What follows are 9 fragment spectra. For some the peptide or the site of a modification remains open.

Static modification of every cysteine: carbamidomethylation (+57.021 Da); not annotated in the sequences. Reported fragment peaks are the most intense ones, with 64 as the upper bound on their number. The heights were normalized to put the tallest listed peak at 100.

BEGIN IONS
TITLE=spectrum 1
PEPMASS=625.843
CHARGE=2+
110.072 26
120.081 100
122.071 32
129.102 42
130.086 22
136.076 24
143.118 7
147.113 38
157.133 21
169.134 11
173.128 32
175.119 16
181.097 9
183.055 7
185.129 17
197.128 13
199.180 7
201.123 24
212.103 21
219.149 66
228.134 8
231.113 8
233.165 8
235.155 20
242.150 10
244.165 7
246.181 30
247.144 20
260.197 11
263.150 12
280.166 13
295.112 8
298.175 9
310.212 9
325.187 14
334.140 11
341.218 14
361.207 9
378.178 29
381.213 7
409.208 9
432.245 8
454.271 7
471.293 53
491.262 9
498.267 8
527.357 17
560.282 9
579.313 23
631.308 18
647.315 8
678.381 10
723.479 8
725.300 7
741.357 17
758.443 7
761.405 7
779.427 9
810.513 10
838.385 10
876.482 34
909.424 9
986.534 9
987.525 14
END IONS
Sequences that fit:
* FVQPTVFADVK | 0.99
Residues whose order the peaks leave open: F1-V2
Matched peaks: imm F at 120.08 | y1-H2O at 129.10 | y1-NH3 at 130.09 | y1 at 147.11 | a2 at 219.15 | y2 at 246.18 | b2 at 247.14 | int(PTV-H2O) at 280.17 | int(PTV) at 298.18 | int(VQP) at 325.19 | int(FAD) at 334.14 | y3 at 361.21 | y7-H2O^2+ at 381.21 | y4 at 432.25 | y5 at 579.31 | int(PTVFAD) at 631.31 | y6 at 678.38 | y7 at 779.43 | y8 at 876.48 | y9-H2O at 986.53

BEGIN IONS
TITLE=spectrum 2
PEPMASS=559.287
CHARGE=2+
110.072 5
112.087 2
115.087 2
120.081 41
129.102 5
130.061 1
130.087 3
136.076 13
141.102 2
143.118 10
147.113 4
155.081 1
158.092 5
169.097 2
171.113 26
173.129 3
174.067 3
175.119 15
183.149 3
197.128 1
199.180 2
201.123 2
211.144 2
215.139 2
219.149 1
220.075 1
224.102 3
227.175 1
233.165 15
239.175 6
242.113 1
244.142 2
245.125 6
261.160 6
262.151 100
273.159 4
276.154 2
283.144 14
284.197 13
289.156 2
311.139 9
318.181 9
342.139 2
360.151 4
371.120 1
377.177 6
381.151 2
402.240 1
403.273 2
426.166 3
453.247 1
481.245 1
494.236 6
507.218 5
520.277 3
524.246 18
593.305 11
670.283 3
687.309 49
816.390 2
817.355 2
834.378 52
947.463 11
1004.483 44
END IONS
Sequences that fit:
* IGLFYFDSR | 0.99
Residues whose order the peaks leave open: none
Matched peaks: imm R-NH3 at 112.09 | imm F at 120.08 | imm Y at 136.08 | a2 at 143.12 | y1-NH3 at 158.09 | b2 at 171.11 | y1 at 175.12 | int(LF-CO) at 233.17 | y2-H2O at 244.14 | y2-NH3 at 245.13 | int(LF) at 261.16 | y2 at 262.15 | int(FY-CO) at 283.14 | b3 at 284.20 | int(FY) at 311.14 | int(GLF) at 318.18 | y3-NH3 at 360.15 | y3 at 377.18 | int(YFD) at 426.17 | int(GLFY) at 481.25 | y8-NH3^2+ at 494.24 | y4-NH3 at 507.22 | y4 at 524.25 | y5-NH3 at 670.28 | y5 at 687.31 | y6-NH3 at 817.36 | y6 at 834.38 | y7 at 947.46 | y8 at 1004.48

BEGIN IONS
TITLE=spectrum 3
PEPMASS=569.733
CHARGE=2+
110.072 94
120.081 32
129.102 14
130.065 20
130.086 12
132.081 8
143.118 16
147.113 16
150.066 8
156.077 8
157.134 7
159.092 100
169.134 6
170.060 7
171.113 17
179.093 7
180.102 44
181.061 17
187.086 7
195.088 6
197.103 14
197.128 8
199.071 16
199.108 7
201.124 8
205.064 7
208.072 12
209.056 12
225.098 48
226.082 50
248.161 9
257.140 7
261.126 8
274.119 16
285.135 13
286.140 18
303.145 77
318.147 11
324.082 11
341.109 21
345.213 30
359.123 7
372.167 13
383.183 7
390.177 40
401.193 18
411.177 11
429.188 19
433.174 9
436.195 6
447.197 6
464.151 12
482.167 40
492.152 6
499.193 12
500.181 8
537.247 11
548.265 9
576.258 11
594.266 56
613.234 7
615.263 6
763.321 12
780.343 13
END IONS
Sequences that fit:
* ENDWGFSHF | 0.99
Residues whose order the peaks leave open: E1-D3, H8-F9
Matched peaks: imm H at 110.07 | imm F at 120.08 | imm W at 159.09 | int(SH-CO) at 197.10 | int(SH) at 225.10 | b2-H2O at 226.08 | y2-H2O at 285.14 | y2 at 303.15 | b3-H2O at 341.11 | b3 at 359.12 | y3-H2O at 372.17 | y3 at 390.18 | int(GFSH) at 429.19 | y4 at 537.25 | y5-H2O at 576.26 | y5 at 594.27 | y6 at 780.34

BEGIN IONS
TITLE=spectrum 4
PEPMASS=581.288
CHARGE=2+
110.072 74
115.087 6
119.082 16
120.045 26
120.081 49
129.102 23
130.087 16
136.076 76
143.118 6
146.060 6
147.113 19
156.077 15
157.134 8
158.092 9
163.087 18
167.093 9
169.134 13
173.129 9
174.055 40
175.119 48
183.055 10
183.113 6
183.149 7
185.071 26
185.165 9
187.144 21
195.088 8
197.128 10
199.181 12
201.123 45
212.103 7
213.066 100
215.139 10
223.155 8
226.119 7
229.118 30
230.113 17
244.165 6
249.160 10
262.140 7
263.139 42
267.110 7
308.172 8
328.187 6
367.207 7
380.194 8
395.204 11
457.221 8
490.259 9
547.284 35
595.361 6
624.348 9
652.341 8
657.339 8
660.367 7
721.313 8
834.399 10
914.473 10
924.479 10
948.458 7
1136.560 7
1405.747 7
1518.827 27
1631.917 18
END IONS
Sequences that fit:
* DLVLACLDDK | 0.80
* other | 0.20
Matched peaks: y1-H2O at 129.10 | y1-NH3 at 130.09 | y1 at 147.11 | a2 at 201.12 | b2 at 229.12 | y2 at 262.14 | b3 at 328.19 | y6 at 721.31 | y7 at 834.40

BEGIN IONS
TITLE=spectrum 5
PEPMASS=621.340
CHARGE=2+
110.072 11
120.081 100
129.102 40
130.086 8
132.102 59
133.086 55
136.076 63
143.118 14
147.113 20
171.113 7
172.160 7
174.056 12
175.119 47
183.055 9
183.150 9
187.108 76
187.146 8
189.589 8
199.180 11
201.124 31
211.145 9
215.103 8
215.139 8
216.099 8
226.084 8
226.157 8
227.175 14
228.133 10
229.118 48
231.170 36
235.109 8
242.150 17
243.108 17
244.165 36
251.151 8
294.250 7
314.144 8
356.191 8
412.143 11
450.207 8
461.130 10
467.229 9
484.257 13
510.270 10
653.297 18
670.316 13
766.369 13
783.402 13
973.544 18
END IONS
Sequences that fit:
* AGLNQADLLDVL | 0.99
Residues whose order the peaks leave open: A1-L3, A6-D7, L9-D10
Matched peaks: y1 at 132.10 | y2 at 231.17 | b3 at 242.15 | int(NQA) at 314.14 | b4 at 356.19 | b5-NH3 at 467.23 | b5 at 484.26 | b7-NH3 at 653.30 | b7 at 670.32 | b8-NH3 at 766.37 | b8 at 783.40

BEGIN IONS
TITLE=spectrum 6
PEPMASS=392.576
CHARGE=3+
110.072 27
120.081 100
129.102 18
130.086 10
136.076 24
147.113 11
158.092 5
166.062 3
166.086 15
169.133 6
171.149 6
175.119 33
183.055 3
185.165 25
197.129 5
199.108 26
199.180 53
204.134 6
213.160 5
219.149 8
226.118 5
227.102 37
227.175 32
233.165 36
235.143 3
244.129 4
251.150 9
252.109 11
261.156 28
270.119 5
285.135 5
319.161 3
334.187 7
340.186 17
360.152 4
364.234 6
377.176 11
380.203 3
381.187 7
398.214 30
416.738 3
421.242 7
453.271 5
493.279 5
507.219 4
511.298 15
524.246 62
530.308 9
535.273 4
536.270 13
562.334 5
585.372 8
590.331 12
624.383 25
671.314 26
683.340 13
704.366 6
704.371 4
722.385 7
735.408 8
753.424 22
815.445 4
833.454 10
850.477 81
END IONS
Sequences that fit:
* ILVPEIIHNK | 0.99
Residues whose order the peaks leave open: none
Matched peaks: imm H at 110.07 | y1-H2O at 129.10 | y1-NH3 at 130.09 | y1 at 147.11 | a2 at 199.18 | b2 at 227.18 | y2-NH3 at 244.13 | y2 at 261.16 | int(PEI) at 340.19 | int(IIH) at 364.23 | y3-H2O at 380.20 | y3-NH3 at 381.19 | y3 at 398.21 | y7-H2O^2+ at 416.74 | int(PEII) at 453.27 | int(EIIH) at 493.28 | y4 at 511.30 | int(PEIIH) at 590.33 | y5 at 624.38 | int(PEIIHN) at 704.37 | y6-H2O at 735.41 | y6 at 753.42 | y7-NH3 at 833.45 | y7 at 850.48

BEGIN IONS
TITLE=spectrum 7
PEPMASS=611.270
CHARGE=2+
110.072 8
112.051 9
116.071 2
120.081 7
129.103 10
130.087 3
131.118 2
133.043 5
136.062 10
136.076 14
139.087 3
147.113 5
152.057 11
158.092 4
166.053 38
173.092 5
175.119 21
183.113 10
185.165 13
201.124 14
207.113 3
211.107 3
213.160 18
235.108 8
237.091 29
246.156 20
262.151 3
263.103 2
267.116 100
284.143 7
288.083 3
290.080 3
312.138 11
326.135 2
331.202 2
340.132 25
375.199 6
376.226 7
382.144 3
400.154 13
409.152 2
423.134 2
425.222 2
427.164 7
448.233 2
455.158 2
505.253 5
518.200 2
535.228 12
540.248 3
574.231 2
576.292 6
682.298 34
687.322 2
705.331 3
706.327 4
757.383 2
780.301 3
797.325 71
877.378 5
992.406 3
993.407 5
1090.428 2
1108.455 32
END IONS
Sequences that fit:
* EVDGDEAGWSR isolated at M+1 | 0.90
Residues whose order the peaks leave open: E1-V2, G4-D5
Matched peaks: y1-NH3 at 158.09 | y1 at 175.12 | a2 at 201.12 | b2-H2O at 211.11 | y2 at 262.15 | b3-H2O at 326.14 | y3 at 448.23 | y4 at 505.25 | y5 at 576.29 | y6-H2O at 687.32 | y6 at 705.33 | y8 at 877.38 | y9 at 992.41 | y9 13C at 993.41

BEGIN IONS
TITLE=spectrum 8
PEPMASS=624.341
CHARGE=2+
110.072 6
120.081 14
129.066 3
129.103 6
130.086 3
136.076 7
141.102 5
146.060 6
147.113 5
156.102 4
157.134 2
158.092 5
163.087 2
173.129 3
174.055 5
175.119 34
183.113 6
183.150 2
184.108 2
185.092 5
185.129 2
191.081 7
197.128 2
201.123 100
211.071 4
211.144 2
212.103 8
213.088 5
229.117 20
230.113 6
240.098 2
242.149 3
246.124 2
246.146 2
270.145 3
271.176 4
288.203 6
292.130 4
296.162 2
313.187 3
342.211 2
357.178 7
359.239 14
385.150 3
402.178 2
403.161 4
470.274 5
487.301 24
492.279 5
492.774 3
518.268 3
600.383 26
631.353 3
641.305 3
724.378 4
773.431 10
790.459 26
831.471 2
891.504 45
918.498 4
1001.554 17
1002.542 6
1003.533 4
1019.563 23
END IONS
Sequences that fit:
* DIQTW(+3.99)IQAIR | 0.90
Residues whose order the peaks leave open: D1-I2
Matched peaks: int(AI-CO) at 157.13 | y1-NH3 at 158.09 | y1 at 175.12 | int(AI) at 185.13 | a2 at 201.12 | int(QT-H2O) at 212.10 | b2 at 229.12 | int(QT) at 230.11 | int(IQ) at 242.15 | y2-NH3 at 271.18 | y2 at 288.20 | int(TW(+3.99)) at 292.13 | int(IQA) at 313.19 | y3-NH3 at 342.21 | b3 at 357.18 | y3 at 359.24 | y4-NH3 at 470.27 | y4 at 487.30 | y5 at 600.38 | y6-NH3 at 773.43 | y6 at 790.46 | y7 at 891.50 | y8-H2O at 1001.55 | y8-NH3 at 1002.54 | y8 at 1019.56

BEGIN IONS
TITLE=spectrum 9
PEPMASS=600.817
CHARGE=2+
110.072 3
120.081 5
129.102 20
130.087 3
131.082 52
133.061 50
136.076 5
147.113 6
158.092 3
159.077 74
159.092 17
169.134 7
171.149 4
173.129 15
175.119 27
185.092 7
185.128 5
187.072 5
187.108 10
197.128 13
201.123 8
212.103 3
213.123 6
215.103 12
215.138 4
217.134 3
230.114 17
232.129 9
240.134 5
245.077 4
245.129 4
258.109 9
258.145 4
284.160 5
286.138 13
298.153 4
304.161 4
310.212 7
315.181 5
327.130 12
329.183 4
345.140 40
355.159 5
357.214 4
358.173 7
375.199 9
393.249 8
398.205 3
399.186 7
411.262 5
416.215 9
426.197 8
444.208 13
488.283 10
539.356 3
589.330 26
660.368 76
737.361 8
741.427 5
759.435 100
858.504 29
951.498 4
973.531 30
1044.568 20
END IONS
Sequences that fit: none found

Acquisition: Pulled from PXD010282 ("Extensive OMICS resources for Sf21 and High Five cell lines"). Species in the dataset: Spodoptera frugiperda and Trichoplusia ni. The sample was digested using trypsin. The peak lists were processed by MaxQuant, which moves fragments of known charge to their 1+ m/z.